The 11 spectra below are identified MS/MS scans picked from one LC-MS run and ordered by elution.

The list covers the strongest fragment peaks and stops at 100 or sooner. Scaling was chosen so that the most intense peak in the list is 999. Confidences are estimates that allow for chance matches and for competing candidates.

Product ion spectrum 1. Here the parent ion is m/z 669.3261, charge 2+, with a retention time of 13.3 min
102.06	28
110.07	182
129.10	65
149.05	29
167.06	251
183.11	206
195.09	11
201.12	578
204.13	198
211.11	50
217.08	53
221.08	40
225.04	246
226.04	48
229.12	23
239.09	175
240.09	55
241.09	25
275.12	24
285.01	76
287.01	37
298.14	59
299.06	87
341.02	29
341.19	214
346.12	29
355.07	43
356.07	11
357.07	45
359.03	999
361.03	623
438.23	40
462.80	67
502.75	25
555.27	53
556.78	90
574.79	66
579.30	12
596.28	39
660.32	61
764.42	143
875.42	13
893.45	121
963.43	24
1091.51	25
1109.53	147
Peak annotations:
  204.13 y2
  341.19 y3
  579.30 y5
  764.42 y7
  893.45 y8
  1109.53 y10
  555.27 y10^2
  229.12 b2
  596.28 b11^2
  129.10 y1-H2O
  438.23 y8-H2O^2
  502.75 y9-H2O^2
  1091.51 y10-H2O
  211.11 b2-H2O
  298.14 b3-H2O
  102.06 a1
  201.12 a2
  660.32 p-H2O^2
  346.12 int SEE
  110.07 immonium H
Sequence: EVSEEGKTHHGK
Confidence: 99%
Next best: none found
Intensity explained: 38%

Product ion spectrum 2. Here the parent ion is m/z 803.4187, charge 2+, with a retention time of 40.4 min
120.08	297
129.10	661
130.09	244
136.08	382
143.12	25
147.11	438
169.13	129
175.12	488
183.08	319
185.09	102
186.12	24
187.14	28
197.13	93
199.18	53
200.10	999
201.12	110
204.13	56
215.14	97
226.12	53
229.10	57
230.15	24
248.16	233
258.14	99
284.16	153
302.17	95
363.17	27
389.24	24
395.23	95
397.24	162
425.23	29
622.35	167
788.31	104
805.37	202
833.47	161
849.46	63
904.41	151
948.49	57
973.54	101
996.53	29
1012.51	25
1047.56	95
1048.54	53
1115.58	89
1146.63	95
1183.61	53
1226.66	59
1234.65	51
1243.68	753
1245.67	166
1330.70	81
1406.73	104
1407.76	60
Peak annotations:
  147.11 y1
  248.16 y2
  395.23 y3
  833.47 y7
  948.49 y8
  1047.56 y9
  1146.63 y10
  1243.68 y11
  622.35 y11^2
  1406.73 y12
  200.10 b2
  363.17 b3
  129.10 y1-H2O
  130.09 y1-NH3
  230.15 y2-H2O
  1226.66 y11-NH3
  183.08 b2-NH3
  169.13 int PV-CO
  197.13 int PV
  120.08 immonium F
  136.08 immonium Y
Sequence: AQYPVVDRNPAFTK
Confidence: 90%
Next best: none found
Intensity explained: 65%

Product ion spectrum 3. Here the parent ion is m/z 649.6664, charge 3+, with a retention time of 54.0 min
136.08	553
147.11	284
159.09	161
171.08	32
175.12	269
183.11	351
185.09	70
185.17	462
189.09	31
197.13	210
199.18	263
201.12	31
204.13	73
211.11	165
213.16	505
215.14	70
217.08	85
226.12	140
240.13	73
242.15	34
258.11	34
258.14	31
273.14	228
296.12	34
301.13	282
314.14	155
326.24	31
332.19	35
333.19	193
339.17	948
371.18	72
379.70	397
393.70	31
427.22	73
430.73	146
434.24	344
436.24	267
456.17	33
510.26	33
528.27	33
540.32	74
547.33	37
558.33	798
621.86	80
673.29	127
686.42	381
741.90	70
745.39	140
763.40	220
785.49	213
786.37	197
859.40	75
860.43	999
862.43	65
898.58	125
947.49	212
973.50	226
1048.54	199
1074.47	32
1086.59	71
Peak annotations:
  147.11 y1
  333.19 y2
  434.24 y3
  547.33 y4
  763.40 y6
  430.73 y7^2
  947.49 y8
  1048.54 y9
  301.13 b2
  673.29 b5
  786.37 b6
  393.70 b6^2
  745.39 y6-H2O
  273.14 a2
  296.12 int PSE-H2O
  314.14 int PSE
  427.22 int PSEI
  528.27 int PSEIT
  136.08 immonium Y
  159.09 immonium W
Sequence: HYKDELLTSPSEITWK
Confidence: 99%
Next best: none found
Intensity explained: 31%

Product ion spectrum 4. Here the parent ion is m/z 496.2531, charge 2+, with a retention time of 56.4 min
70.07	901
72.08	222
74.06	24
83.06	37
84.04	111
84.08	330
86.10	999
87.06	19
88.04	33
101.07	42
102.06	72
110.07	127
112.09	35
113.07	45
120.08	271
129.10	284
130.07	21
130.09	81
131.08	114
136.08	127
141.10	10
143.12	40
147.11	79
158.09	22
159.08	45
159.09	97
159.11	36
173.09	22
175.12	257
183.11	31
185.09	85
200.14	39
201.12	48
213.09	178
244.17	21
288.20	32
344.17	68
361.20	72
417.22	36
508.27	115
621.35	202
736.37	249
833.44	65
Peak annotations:
  175.12 y1
  361.20 y2
  508.27 y3
  621.35 y4
  736.37 y5
  833.44 y6
  417.22 y6^2
  159.08 b2
  158.09 y1-NH3
  344.17 y2-NH3
  131.08 a2
  185.09 int SP
  213.09 int PD
  70.07 immonium P
  86.10 immonium L/I
  88.04 immonium D
  112.09 immonium R-NH3
  120.08 immonium F
  159.09 immonium W
Sequence: ASPDLFWR
Confidence: 99%
Next best: none found
Intensity explained: 67%

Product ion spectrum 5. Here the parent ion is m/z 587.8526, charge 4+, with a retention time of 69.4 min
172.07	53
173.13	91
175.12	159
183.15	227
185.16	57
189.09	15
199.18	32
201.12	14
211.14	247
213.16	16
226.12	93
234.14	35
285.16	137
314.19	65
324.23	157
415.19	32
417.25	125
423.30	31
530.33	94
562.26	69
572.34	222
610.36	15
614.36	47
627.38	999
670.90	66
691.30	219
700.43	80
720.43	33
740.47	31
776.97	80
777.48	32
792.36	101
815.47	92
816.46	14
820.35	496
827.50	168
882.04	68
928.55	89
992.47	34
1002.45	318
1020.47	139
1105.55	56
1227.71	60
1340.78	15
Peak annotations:
  234.14 y2
  572.34 y6
  700.43 y7
  815.47 y8
  928.55 y9
  1227.71 y12
  614.36 y12^2
  1340.78 y13
  670.90 y13^2
  720.43 y14^2
  776.97 y15^2
  882.04 y17^2
  189.09 b2
  201.12 y4-NH3^2
Sequence: TSLNGIPLLVLGNKIDKPGALSK
Confidence: 99%
Next best: none found
Intensity explained: 18%

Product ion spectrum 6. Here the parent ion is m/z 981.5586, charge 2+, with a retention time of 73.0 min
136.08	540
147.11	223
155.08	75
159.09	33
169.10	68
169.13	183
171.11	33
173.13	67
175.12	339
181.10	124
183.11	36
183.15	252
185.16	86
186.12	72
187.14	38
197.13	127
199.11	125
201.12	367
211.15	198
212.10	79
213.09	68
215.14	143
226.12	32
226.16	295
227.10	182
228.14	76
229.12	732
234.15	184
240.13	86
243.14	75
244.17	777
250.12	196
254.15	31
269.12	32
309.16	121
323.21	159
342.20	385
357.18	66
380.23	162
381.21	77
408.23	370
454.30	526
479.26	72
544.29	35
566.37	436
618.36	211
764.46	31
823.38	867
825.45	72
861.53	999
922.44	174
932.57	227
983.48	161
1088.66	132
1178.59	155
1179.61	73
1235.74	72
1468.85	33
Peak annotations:
  147.11 y1
  244.17 y2
  454.30 y4
  861.53 y8
  1088.66 y11
  618.36 y12^2
  229.12 b2
  342.20 b3
  226.16 y2-H2O
  201.12 a2
  169.10 int AP
  169.13 int VP-CO
  171.11 int VA
  183.15 int PL-CO
  197.13 int VP
  211.15 int PL
  212.10 int PN
  215.14 int EL-CO
  228.14 int GVA
  243.14 int EL
  309.16 int PPN
  408.23 int PPNV
Sequence: VELVGTQFGVAPPNVPLPK
Confidence: 99%
Next best: none found
Intensity explained: 55%

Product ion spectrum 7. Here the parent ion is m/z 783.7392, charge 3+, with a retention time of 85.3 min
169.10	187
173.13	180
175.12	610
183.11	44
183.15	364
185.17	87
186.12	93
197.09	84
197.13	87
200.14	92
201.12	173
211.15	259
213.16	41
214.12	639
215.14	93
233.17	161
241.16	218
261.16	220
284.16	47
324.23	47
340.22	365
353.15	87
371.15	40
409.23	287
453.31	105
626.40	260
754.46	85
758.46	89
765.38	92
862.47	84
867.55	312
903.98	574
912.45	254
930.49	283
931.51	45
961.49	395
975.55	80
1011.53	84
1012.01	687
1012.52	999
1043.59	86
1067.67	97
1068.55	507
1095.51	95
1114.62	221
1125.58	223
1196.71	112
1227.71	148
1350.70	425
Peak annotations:
  175.12 y1
  765.38 y6
  912.45 y7
  1011.53 y8
  1350.70 y11
  903.98 y15^2
  961.49 y16^2
  1012.01 y17^2
  1068.55 y18^2
  1125.58 y19^2
  214.12 b2
  197.09 b2-NH3
  186.12 a2
  173.13 int SI-CO
  183.11 int SI-H2O
  183.15 int PL-CO
  185.17 int IV-CO
  197.13 int LT-H2O
  201.12 int SI
  211.15 int PL
  213.16 int IV
  215.14 int LT
  1012.52 y17^2 13C
Sequence: VNLTDSNVRPLEVFMC[Carbamidomethyl]SIVR
Confidence: 90%
Next best: none found
Intensity explained: 64%

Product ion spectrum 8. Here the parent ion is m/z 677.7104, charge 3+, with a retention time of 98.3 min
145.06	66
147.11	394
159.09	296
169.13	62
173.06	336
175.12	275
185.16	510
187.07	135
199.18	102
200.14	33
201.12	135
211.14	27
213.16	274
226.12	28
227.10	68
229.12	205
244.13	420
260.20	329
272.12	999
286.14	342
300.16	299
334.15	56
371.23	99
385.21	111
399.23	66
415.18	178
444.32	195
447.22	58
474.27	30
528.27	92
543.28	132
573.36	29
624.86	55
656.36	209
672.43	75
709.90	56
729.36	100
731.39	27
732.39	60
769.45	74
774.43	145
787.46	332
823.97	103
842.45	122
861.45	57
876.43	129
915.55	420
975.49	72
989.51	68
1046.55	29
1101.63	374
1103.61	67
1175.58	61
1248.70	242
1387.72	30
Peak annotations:
  147.11 y1
  260.20 y2
  444.32 y4
  573.36 y5
  672.43 y6
  787.46 y7
  915.55 y8
  1101.63 y9
  1248.70 y10
  624.86 y10^2
  709.90 y12^2
  774.43 y13^2
  823.97 y14^2
  173.06 b2
  272.12 b3
  385.21 b4
  769.45 y7-H2O
  145.06 a2
  244.13 a3
  185.16 int VL-CO
  187.07 int EG
  201.12 int VE-CO
  213.16 int VL
  229.12 int VE
  286.14 int VEG
  300.16 int EGL
  334.15 int FW
  399.23 int LVEG
  415.18 int DVEA
  447.22 int EGLF
  159.09 immonium W
Sequence: DGVLVEGLFWKDVEALIK
Confidence: 99%
Next best: none found
Intensity explained: 79%

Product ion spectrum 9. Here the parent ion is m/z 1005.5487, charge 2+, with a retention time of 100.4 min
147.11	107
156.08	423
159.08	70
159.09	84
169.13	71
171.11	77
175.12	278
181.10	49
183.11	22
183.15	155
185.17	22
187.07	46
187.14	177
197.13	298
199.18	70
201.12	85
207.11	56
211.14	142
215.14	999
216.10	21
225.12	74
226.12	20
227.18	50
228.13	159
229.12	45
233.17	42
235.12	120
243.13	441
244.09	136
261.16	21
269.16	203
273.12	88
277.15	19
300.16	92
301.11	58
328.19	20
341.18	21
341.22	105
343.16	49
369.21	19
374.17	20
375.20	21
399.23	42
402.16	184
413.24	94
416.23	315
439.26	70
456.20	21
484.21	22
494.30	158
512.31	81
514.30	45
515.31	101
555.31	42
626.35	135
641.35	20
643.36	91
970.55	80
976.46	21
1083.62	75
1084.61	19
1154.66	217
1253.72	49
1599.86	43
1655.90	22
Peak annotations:
  156.08 y1
  269.16 y2
  416.23 y3
  643.36 y5
  970.55 y8
  1083.62 y9
  1154.66 y10
  1253.72 y11
  243.13 b2
  514.30 b5
  225.12 b2-H2O
  439.26 b4-H2O
  215.14 a2
  159.08 int TG
  171.11 int VA
  199.18 int II-CO
  201.12 int EV-CO
  216.10 int NE-CO
  227.18 int II
  228.13 int VQ
  229.12 int EV
  244.09 int NE
  273.12 int TGN
  300.16 int EVA
  301.11 int GNE
  328.19 int DLV
  341.22 int LVQ
  343.16 int NEV
  375.20 int QVF
  399.23 int VALD
  402.16 int TGNE
  413.24 int EVAL
Sequence: EIITGNEVALDLVQVFLH
Confidence: 99%
Next best: none found
Intensity explained: 65%

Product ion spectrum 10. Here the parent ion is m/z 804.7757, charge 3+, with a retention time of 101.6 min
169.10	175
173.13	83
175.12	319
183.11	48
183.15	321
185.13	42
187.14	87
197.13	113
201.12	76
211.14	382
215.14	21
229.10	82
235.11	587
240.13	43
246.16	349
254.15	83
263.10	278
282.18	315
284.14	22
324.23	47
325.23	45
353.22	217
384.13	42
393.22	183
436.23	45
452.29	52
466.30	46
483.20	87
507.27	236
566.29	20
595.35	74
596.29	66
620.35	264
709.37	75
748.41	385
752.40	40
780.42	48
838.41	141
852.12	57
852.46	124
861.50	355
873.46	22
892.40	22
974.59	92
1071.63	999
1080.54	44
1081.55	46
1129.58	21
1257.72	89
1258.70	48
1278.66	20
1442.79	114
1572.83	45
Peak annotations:
  175.12 y1
  436.23 y3
  507.27 y4
  620.35 y5
  748.41 y6
  861.50 y7
  974.59 y8
  1071.63 y9
  1257.72 y10
  1442.79 y13
  263.10 b2
  235.11 a2
  169.10 int PA
  183.15 int LP-CO
  185.13 int AL
  211.14 int LP
  282.18 int LPA
  284.14 int WP
  324.23 int PLL
  353.22 int PALA
  452.29 int PLLQ
  466.30 int PALAL
  595.35 int PALALE
Sequence: DFLPALALEGGAWPLLQIANFR
Confidence: 99%
Next best: none found
Intensity explained: 71%

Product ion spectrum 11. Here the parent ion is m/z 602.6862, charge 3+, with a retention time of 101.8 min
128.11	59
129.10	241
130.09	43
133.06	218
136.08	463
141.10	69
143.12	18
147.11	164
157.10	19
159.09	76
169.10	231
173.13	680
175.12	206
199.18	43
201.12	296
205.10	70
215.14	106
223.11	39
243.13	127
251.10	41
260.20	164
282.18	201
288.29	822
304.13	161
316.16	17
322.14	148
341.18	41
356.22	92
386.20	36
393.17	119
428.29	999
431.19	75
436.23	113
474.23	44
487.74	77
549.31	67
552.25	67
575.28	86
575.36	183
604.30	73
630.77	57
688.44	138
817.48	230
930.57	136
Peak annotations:
  147.11 y1
  260.20 y2
  428.29 y4
  575.36 y5
  688.44 y6
  817.48 y7
  930.57 y8
  201.12 b2
  129.10 y1-H2O
  130.09 y1-NH3
  341.18 b4-H2O
  575.28 b6-H2O
  173.13 a2
  141.10 int PA-CO
  169.10 int PA
  215.14 int LE-CO
  223.11 int SY-CO
  243.13 int LE
  251.10 int SY
  282.18 int PAL
  304.13 int ASY-H2O
  316.16 int FPA
  322.14 int ASY
  356.22 int LLE
  393.17 int ASYA
  136.08 immonium Y
Sequence: SLASYAVALLELFPALK
Confidence: 99%
Next best: none found
Intensity explained: 71%

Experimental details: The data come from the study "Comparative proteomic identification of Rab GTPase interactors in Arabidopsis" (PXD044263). The material is from Arabidopsis thaliana. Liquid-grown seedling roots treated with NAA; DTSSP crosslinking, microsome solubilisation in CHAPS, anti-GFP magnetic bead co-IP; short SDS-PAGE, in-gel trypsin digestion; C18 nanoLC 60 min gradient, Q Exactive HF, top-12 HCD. The sample: strain: Col-0; material: roots; treatment: naphthyl acetic acid; dose: 5 µM; time: 3 days after treatment (17 days growth); medium: 0.3x Murashige and Skoog, 1% sucrose, liquid; extract: anti-GFP co-immunoprecipitation of crosslinked microsomes. The digest was prepared with trypsin.